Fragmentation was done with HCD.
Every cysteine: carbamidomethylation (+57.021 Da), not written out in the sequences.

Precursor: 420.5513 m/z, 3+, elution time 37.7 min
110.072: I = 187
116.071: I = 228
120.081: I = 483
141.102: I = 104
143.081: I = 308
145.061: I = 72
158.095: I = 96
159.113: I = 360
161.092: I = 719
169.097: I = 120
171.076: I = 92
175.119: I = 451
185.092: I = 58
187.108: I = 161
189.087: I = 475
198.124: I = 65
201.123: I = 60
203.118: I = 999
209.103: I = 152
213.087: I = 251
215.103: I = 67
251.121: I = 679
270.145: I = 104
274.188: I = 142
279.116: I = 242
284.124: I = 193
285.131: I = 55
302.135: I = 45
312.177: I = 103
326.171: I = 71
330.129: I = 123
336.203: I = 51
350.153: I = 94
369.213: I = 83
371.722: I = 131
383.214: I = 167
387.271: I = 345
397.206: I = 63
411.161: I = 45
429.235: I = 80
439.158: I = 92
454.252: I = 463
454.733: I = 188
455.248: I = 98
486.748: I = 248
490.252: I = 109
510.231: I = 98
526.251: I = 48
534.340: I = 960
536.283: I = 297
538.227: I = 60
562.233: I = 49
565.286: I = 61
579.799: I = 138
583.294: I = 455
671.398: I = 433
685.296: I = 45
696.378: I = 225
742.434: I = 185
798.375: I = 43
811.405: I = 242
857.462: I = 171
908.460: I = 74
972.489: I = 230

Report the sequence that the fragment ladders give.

Given a precursor m/z of 420.5513 and a charge of 3+, the neutral mass equals 1258.632 Da.

y series, read from the C-terminus, beginning at water plus a proton (19.018):
y1 175.119: +156.101 = R
y2 274.188: +99.069 = V
y3 387.271: +113.083 = L/I
y4 534.340: +147.069 = F
y5 671.398: +137.058 = H
y6 742.434: +71.036 = A
y7 857.462: +115.028 = D
y8 972.489: +115.027 = D
End of the y ladder to MH+: 287.15 = a gap that could be M + R

Sequence with mass gaps: [287.15 Da]DDAHFLVR. Each L may be isoleucine.

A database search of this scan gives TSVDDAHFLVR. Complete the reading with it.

TSV weighs 287.148, for the gap of 287.15.
Calculated mass 1258.631 Da; observed 1258.632 Da.

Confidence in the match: very high
Interpreted peaks: y1 = 175.119, y2 = 274.188, y3 = 387.271, y4 = 534.340, y5 = 671.398, y5 2+ = 336.203, y6 = 742.434, y6 2+ = 371.722, y7 = 857.462, y7 2+ = 429.235, y8 = 972.489, y8 2+ = 486.748, y9 2+ = 536.283, y10 2+ = 579.799, b2 = 189.087, y1-NH3 = 158.095, b2-H2O = 171.076, b3-H2O = 270.145, a2 = 161.092, internal-SV-CO = 159.113, internal-SV-H2O = 169.097, internal-SV = 187.108, internal-AH = 209.103, internal-VD = 215.103, internal-SVD-H2O = 284.124, internal-SVD = 302.135, internal-VDD = 330.129, internal-DDAH = 439.158, immonium H = 110.072, immonium F = 120.081
Probably co-isolated: FMAPDIEAAHR, 3+, precursor 419.87. Ions: b2 = 279.116, y2 = 312.177, b3 = 350.153, y3 = 383.214, y4 = 454.252, b5 = 562.233, y5 = 583.294, y6 = 696.378, y7 = 811.405, y8 = 908.460